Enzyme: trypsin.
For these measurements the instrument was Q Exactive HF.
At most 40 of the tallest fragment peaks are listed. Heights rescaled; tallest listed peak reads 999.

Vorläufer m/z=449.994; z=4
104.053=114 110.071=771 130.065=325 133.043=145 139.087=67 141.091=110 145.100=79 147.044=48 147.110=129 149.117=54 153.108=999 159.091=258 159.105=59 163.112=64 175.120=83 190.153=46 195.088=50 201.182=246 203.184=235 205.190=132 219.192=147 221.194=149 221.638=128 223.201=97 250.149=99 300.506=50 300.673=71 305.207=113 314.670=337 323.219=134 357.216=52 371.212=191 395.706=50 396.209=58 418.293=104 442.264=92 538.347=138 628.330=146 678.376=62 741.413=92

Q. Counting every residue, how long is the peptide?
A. Its length is 10 residues.

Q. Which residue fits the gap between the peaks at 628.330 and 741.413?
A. Measured gap 113.083 versus residue mass 113.084: a match to leucine or isoleucine (L/I).

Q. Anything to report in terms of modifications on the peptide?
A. Yes. On the peptide: an iTRAQ 8-plex tag on the N-terminus, carbamidomethylation on C6 and an iTRAQ 8-plex tag on K10.

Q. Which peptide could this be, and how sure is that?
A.
- (+304.21)-HGELWC(+57.02)ATSK(+304.21) - 99%

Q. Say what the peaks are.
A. imm. H = 110.071, imm. C(cam) = 133.043, imm. W = 159.091, b1++ = 221.638, b2++ = 250.149, b3++ = 314.670, b4++ = 371.212, b1 = 442.264, y2 = 538.347, b3 = 628.330, b4 = 741.413

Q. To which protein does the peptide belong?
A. Pre-mRNA-processing factor 6 (PRPF6, A0A452F414), residues 915 to 924.

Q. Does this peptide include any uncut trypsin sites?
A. No.

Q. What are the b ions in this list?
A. b1, b2, b3 and b4.

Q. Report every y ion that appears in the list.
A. y2.